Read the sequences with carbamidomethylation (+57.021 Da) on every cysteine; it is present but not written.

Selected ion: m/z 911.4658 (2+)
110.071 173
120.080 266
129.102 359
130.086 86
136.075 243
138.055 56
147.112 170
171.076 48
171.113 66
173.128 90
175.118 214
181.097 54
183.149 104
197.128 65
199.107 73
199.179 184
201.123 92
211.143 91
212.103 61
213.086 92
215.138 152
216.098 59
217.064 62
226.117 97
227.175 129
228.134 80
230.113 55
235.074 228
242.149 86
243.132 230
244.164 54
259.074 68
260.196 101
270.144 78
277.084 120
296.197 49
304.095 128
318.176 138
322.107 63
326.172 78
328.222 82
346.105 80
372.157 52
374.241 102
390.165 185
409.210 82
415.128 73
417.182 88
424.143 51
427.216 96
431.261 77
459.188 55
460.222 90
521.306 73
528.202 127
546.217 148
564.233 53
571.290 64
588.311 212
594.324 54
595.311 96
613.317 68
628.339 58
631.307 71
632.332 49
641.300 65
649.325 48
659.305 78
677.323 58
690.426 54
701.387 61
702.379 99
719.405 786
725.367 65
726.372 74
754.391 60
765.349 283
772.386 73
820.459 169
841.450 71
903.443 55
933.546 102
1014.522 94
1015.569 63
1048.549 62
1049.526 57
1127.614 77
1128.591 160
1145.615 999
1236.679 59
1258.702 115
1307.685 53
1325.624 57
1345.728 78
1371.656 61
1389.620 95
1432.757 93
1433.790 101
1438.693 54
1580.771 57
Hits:
  LEM[Oxidation]SSLPDLTPTFNKL	0.99
Elemental formula: C81H132N18O27S
Theoretical neutral mass: 1820.9230 Da
Error: -3.3 ppm
Bond coverage: 12 of 15
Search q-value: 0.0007
Protein match: Laminin subunit beta-3 (LAMB3, Q13751)
Protein positions: 772-787
Marked peaks:
immonium F	120.080
a2	215.138
b2	243.132
y2	260.196
internal M[Oxidation]SS-H2O	304.095
internal M[Oxidation]SS	322.107
b3-CH4SO	326.172
b3-H2O	372.157
y3	374.241
b3	390.165
internal PDLT	427.216
b4-H2O	459.188
y4	521.306
b5-H2O	546.217
b5	564.233
internal PTFNK	588.311
b6-CH4SO	613.317
b6-H2O	659.305
b6	677.323
y6-H2O	701.387
y6-NH3	702.379
y6	719.405
y7	820.459
y8	933.546
y9	1048.549
y10-H2O	1127.614
y10-NH3	1128.591
y10	1145.615
y11	1258.702
y12	1345.728
y13	1432.757

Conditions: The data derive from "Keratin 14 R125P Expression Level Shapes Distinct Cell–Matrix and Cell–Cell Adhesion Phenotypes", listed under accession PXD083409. The sample was taken from Homo sapiens. Sample details: material: integrin adhesion complexes from keratinocytes; time: 72 h culture; extract: DTBP-crosslinked integrin adhesion complex isolation, in-gel trypsin digestion. The digestion used trypsin. Source instrument: Q Exactive HF.